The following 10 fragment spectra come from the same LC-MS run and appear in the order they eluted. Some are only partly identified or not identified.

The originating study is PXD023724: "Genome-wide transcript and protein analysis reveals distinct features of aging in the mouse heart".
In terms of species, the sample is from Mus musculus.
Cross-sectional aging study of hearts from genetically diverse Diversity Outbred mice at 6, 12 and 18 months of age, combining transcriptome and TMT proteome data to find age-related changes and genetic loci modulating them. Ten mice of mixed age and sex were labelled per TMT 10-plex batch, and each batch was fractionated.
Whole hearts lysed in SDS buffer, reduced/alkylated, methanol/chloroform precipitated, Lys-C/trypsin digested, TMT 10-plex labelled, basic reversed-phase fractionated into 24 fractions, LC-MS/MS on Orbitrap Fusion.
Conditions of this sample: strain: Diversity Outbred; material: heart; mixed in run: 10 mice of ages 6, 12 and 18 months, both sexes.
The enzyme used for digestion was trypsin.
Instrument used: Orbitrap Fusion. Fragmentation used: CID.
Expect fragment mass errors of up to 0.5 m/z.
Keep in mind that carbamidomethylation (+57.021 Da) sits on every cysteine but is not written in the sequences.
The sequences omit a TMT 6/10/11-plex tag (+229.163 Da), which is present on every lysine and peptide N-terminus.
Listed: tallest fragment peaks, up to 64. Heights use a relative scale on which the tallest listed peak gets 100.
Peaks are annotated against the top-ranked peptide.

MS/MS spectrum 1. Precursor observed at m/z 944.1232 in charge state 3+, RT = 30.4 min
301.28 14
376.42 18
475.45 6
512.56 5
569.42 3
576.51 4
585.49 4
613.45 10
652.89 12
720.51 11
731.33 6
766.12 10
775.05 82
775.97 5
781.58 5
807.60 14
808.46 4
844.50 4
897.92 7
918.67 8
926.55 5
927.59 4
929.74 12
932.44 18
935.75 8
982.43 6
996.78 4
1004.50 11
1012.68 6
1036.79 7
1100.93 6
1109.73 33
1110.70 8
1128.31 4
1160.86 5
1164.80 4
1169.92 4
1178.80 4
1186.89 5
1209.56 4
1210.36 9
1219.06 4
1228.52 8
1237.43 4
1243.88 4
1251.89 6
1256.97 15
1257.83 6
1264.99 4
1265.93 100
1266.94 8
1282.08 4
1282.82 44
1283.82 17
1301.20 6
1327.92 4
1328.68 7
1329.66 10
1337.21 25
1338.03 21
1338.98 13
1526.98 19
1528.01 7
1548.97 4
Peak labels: no ion series assigned
Interpretation: unidentified
Observed mass: 2829.348 Da

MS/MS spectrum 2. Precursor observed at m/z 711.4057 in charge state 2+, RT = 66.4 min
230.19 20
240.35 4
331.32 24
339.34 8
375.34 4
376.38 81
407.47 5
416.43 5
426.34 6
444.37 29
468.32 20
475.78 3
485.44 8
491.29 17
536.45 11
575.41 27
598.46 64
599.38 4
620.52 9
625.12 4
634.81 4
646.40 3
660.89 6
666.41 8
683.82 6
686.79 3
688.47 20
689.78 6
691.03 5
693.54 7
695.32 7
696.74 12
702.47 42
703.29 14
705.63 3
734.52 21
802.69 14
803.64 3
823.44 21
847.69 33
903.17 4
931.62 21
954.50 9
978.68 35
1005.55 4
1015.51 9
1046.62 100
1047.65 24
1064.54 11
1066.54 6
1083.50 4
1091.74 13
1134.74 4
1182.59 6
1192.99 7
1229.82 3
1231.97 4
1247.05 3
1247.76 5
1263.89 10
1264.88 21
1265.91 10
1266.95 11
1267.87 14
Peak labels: 331.32 = b(1) | 376.38 = y(1) | 416.43 = a(2) | 426.34 = b(2)-H2O | 444.37 = b(2) | 491.29 = y(2) | 575.41 = b(3) | 620.52 = y(3) | 688.47 = b(4) | 702.47 = p-H2O 2+ | 734.52 = y(4) | 802.69 = b(5) | 803.64 = b(5) isotope | 847.69 = y(5) | 931.62 = b(6) | 978.68 = y(6) | 1046.62 = b(7) | 1047.65 = b(7) isotope | 1091.74 = y(7)
Interpretation: TLMLNEDK (prob. 0.99)
Calculated monoisotopic mass: 1420.8001 Da
Matched intensity: 56%
Source protein: Sarcalumenin (Srl, Q7TQ48)
Residues: 40-47
Observed mass: 1420.797 Da

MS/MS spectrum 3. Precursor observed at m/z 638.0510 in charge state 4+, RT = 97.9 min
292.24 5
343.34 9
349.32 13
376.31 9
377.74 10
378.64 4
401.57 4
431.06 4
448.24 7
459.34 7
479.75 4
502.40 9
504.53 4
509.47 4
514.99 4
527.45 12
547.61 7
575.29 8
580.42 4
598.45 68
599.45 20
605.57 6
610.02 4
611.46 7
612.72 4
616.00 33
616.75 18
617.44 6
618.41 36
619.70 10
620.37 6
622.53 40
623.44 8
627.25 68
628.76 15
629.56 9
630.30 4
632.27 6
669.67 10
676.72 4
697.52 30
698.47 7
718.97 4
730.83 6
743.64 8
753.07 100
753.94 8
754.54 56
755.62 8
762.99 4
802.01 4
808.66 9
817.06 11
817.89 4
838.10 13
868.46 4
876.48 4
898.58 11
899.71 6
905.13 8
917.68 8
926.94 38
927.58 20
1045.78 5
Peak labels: 343.34 = b(1) | 349.32 = b(5) 2+ | 509.47 = b(3)-H2O | 527.45 = b(3) | 580.42 = b(4)-H2O | 598.45 = b(4) | 599.45 = b(4) isotope | 622.53 = b(10) 2+ | 697.52 = b(5) | 698.47 = b(5) isotope | 753.07 = y(13) 2+ | 754.54 = b(6) | 755.62 = b(6) isotope | 817.06 = y(14) 2+ | 898.58 = y(15) 2+ | 917.68 = b(7) | 926.94 = y(16) 2+ | 1045.78 = b(8)
Interpretation: IPSAVGYQPTLATDMGTM(+15.99)QER and a calcium ion in place of two protons (+37.947 Da), position not fixed by the fragments (prob. 0.30) / IPSAVGYQPTLATDM(+15.99)GTMQER + a calcium ion in place of two protons (+37.947 Da) (site open) (prob. 0.10) / another sequence or form (prob. 0.60)
Observed mass: 2548.175 Da

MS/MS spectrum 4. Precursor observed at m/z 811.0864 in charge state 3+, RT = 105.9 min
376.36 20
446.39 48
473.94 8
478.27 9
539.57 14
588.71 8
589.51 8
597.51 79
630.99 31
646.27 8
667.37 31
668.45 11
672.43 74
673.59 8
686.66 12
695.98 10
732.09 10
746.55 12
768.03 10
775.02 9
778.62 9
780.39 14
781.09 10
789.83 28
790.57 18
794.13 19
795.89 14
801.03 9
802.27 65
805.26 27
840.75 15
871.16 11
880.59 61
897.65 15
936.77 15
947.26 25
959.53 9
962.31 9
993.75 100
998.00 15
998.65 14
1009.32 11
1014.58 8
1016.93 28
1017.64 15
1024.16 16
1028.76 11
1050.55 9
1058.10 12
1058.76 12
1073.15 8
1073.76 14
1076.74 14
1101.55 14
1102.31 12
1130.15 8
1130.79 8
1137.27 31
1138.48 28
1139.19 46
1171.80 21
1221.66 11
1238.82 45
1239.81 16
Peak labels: 376.36 = y(1) | 446.39 = b(2) | 539.57 = y(2) | 630.99 = b(9) 2+ | 667.37 = y(3) | 668.45 = y(3) isotope | 672.43 = b(4) | 673.59 = b(4) isotope | 768.03 = y(10) 2+ | 805.26 = p-H2O 3+ | 880.59 = y(12) 2+ | 897.65 = b(6) | 947.26 = b(14) 2+ | 993.75 = y(14) 2+ | 1028.76 = b(15) 2+ | 1058.10 = y(15) 2+ | 1171.80 = y(7)
Interpretation: SEPEPQILDFQTQQYK, carrying a sodium ion in place of a proton (+21.982 Da) at an undetermined site (prob. 0.90)
Observed mass: 2430.237 Da

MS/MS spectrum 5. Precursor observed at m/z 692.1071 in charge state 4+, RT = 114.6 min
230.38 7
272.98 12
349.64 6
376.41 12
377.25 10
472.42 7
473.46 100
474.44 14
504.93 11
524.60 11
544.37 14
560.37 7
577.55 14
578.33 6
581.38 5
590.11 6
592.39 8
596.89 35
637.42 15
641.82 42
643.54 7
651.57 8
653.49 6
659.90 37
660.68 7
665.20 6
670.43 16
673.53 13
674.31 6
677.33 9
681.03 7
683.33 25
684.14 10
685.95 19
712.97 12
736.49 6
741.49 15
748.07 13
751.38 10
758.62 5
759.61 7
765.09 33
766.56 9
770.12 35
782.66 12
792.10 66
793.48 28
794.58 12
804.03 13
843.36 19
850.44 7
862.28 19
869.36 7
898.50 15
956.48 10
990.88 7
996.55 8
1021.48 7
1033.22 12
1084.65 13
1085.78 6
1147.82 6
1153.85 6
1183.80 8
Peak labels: 272.98 = y(3) 2+ | 376.41 = y(1) | 473.46 = y(2) | 474.44 = y(2) isotope | 544.37 = y(3) | 592.39 = b(8) 2+ | 685.95 = y(11)-H2O 2+ | 736.49 = b(4) | 792.10 = y(13) 2+ | 793.48 = b(5) | 794.58 = b(5) isotope | 804.03 = b(13) 2+ | 956.48 = b(6) | 996.55 = y(7) | 1084.65 = b(7) | 1085.78 = b(7) isotope | 1183.80 = b(8)
Interpretation: LYTEGYQVPPGATYTAIEAPK + a calcium ion in place of two protons (+37.947 Da) (site open) (prob. 0.40) / another sequence or form (prob. 0.60)
Observed mass: 2764.399 Da

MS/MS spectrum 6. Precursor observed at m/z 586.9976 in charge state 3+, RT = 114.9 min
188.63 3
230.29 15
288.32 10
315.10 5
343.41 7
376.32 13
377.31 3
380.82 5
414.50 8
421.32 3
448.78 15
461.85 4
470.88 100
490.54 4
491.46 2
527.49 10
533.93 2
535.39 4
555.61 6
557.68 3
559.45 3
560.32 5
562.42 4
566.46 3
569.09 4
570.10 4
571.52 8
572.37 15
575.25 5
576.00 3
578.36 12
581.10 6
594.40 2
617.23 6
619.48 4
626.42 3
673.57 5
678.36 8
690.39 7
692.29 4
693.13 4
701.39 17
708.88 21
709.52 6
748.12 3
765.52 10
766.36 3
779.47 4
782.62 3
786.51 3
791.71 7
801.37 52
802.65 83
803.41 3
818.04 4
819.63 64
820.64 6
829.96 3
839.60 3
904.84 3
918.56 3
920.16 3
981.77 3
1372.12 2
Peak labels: no ion series assigned
Interpretation: unknown
Observed mass: 1757.971 Da

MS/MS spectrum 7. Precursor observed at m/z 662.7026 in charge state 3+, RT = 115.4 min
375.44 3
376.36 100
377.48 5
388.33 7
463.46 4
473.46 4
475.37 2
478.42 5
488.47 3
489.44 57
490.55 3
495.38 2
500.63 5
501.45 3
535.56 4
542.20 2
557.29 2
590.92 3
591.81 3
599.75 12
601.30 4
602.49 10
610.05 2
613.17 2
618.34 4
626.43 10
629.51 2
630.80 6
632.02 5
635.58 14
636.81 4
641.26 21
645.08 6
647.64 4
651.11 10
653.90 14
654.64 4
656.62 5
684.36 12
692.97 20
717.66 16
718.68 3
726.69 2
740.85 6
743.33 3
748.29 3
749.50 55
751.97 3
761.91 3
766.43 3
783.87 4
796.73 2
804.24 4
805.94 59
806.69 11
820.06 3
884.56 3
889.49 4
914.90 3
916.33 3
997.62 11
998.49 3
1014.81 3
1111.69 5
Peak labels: 376.36 = y(1) | 377.48 = y(1) isotope | 388.33 = b(2) | 489.44 = y(2) | 490.55 = y(2) isotope | 495.38 = y(7) 2+ | 599.75 = b(9) 2+ | 602.49 = y(3) | 626.43 = b(10)-H2O 2+ | 635.58 = b(10) 2+ | 692.97 = b(11) 2+ | 717.66 = y(4) | 749.50 = b(12) 2+ | 805.94 = b(13) 2+ | 884.56 = b(6) | 997.62 = b(7) | 998.49 = b(7) isotope | 1111.69 = b(8)
Interpretation: SAYLM(+31.99)GLNSADLLK (prob. 0.85) / another sequence or form (prob. 0.15)
Calculated monoisotopic mass: 1985.0909 Da
Matched intensity: 65%
Observed mass: 1985.086 Da

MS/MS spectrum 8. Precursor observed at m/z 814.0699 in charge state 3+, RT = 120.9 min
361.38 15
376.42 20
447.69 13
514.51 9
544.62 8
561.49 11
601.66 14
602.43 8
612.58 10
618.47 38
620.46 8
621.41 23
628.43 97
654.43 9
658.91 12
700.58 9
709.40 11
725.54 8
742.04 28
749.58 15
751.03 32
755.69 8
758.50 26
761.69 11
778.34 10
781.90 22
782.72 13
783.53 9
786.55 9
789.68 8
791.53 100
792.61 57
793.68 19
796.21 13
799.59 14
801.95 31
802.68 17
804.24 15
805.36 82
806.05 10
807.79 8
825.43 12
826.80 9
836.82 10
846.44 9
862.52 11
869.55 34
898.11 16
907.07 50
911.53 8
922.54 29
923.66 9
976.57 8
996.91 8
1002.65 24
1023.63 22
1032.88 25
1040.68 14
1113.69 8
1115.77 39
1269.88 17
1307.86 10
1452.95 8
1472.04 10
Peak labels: 361.38 = y(3) | 621.41 = b(3) | 628.43 = y(6) | 654.43 = y(13)-H2O 2+ | 658.91 = b(11) 2+ | 700.58 = b(12)-H2O 2+ | 709.40 = b(12) 2+ | 751.03 = b(13)-H2O 2+ | 789.68 = b(5) | 791.53 = y(7) | 792.61 = y(7) isotope | 825.43 = b(14) 2+ | 826.80 = y(16) 2+ | 898.11 = b(15)-H2O 2+ | 907.07 = b(15) 2+ | 922.54 = y(8) | 923.66 = y(8) isotope | 1002.65 = b(7) | 1023.63 = y(9) | 1040.68 = b(18) 2+ | 1115.77 = b(8)
Interpretation: DLYAN(-17.03)NVLSGGTTMYPGIADR (prob. 0.20) / DLYANN(-17.03)VLSGGTTMYPGIADR (prob. 0.15) / another sequence or form (prob. 0.65)
Observed mass: 2439.188 Da

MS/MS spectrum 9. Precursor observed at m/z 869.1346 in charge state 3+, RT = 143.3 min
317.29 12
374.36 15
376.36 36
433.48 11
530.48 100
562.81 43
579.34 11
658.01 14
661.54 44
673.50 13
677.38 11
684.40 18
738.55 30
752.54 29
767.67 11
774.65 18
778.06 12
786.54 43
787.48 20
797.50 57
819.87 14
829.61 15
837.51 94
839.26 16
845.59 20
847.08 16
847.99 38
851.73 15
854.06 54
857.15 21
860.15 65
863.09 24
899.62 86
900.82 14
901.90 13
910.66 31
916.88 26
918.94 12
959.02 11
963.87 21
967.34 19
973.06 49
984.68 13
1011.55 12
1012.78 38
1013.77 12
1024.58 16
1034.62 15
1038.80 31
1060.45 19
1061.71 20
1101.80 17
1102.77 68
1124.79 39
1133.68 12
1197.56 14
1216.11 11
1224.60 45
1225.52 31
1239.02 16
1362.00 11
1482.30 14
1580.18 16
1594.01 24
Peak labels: no ion series assigned
Interpretation: unknown
Observed mass: 2604.382 Da

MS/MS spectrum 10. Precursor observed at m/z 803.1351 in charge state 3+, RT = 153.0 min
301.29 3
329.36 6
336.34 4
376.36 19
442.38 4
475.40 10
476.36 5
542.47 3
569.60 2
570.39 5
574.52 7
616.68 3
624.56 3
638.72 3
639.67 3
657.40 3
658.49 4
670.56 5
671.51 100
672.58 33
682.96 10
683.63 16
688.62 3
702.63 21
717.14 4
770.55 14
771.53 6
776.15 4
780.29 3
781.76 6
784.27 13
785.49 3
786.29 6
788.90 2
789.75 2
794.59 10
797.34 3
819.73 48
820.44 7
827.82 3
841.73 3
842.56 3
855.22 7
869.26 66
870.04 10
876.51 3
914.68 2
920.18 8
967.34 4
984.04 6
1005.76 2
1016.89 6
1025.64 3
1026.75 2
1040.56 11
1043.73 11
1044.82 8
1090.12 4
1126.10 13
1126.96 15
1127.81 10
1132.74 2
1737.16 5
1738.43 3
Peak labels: no ion series assigned
Interpretation: no confident match
Observed mass: 2406.383 Da